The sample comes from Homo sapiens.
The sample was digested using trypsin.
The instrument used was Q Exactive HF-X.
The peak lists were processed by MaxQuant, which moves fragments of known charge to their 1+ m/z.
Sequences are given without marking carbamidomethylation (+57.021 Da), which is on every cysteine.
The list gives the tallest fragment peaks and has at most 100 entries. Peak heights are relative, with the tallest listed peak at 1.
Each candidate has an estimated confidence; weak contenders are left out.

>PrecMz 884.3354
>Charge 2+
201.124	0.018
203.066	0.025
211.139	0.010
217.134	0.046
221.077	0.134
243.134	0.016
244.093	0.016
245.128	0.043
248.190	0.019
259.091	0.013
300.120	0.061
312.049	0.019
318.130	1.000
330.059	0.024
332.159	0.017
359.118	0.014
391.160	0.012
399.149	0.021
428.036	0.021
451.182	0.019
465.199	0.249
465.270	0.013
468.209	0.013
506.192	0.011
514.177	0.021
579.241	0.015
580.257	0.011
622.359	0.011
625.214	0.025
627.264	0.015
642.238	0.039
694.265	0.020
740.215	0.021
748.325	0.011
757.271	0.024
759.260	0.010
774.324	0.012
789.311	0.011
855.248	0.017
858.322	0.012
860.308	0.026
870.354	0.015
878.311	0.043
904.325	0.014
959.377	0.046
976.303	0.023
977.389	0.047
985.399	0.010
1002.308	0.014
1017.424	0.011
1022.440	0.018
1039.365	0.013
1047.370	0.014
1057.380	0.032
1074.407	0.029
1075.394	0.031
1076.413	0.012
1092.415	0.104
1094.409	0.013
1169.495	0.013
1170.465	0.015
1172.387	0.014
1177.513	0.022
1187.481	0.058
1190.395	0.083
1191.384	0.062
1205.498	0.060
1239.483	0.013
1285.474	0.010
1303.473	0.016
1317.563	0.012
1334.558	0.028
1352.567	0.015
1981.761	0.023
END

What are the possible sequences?
* TSFDQDS(+79.97)DVDIFPSD, probability 99%

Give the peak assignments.
221.077,y2
318.130,y3
465.199,y4
1074.407,y9
451.182,b4
579.241,b5
694.265,b6
976.303,b8
1190.395,b10
1303.473,b11
203.066,y2-H2O
300.120,y3-H2O
878.311,b8-H3PO4
977.389,b9-H3PO4
1092.415,b10-H3PO4
1172.387,b10-H2O
1205.498,b11-H3PO4
1285.474,b11-H2O
1352.567,b12-H3PO4
217.134,FP-CO internal
244.093,DQ internal
245.128,FP internal
332.159,FPS internal
359.118,DQD internal
391.160,FDQ internal
506.192,FDQD internal
1075.394,y9 isotope
1076.413,y9 2nd isotope
1191.384,b10 isotope

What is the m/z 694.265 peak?
The m/z 694.265 peak is b6, meaning the first 6 residues (TSFDQD), charge 1+.

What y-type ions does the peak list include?
y2, y3, y4 and y9.